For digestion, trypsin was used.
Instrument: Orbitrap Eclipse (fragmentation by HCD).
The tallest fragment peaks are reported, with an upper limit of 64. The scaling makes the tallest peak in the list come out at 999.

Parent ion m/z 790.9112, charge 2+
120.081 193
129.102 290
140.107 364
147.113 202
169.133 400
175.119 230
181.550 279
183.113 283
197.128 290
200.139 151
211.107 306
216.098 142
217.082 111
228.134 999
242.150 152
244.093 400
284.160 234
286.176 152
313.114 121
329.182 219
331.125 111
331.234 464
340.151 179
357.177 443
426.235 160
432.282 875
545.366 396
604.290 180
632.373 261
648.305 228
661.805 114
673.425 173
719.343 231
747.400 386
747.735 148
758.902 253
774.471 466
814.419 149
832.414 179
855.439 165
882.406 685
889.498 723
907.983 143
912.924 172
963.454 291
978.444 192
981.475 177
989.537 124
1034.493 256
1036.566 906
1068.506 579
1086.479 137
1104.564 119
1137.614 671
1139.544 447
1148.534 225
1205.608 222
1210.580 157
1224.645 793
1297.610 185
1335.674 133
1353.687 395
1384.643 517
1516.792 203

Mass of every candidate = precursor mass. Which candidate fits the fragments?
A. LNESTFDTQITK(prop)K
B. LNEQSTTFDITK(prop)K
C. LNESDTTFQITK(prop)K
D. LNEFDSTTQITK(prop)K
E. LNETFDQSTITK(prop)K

Select A (LNESTFDTQITK(prop)K).

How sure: 90%
Marked peaks: 120.081: immonium F | 129.102: y1-H2O | 147.113: y1 | 200.139: a2 | 211.107: b2-NH3 | 216.098: internal NE-CO | 217.082: internal ES | 228.134: b2 | 242.150: internal QI | 244.093: internal NE | 286.176: internal TK(prop) | 313.114: internal NES-H2O | 329.182: a3 | 331.125: internal NES | 331.234: y2 | 340.151: b3-NH3 | 357.177: b3 | 432.282: y3 | 545.366: y4 | 673.425: y5 | 774.471: y6 | 889.498: y7 | 1036.566: y8 | 1137.614: y9 | 1224.645: y10 | 1335.674: y11-H2O | 1353.687: y11